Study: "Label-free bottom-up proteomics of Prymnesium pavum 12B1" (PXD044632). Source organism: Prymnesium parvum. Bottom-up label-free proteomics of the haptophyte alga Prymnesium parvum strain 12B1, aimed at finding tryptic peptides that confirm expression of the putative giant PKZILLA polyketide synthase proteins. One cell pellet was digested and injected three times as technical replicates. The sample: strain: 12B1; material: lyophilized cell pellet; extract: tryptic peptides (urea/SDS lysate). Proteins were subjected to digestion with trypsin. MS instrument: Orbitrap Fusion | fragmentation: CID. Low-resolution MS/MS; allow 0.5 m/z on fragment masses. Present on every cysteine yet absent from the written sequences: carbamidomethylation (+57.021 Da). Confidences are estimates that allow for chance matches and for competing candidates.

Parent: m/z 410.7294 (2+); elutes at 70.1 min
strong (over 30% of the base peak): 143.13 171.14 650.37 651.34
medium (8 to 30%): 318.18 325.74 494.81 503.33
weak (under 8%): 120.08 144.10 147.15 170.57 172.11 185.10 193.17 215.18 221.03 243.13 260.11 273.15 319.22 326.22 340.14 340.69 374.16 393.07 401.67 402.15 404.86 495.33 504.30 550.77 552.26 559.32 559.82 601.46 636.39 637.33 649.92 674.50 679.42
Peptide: GLFENLK (almost certain)
Molecular formula: C38H61N9O11
Theoretical neutral mass: 819.4491 Da
Intensity explained: 72%
Backbone bonds with an ion: 4 of 6
Source protein: Peptidyl-prolyl cis-trans isomerase (AB1Y20_008354, A0AB34ITC5)
Position in protein: 2-8
Precursor neutral mass: 819.444 Da
Fragment annotation: y1 = 147.15, y3 = 374.16, y4 = 503.33, y5 = 650.37, y5^2 = 325.74, b2 = 171.14, b3 = 318.18, a2 = 143.13, imm. F = 120.08, y4 13C = 504.30, y5 13C = 651.34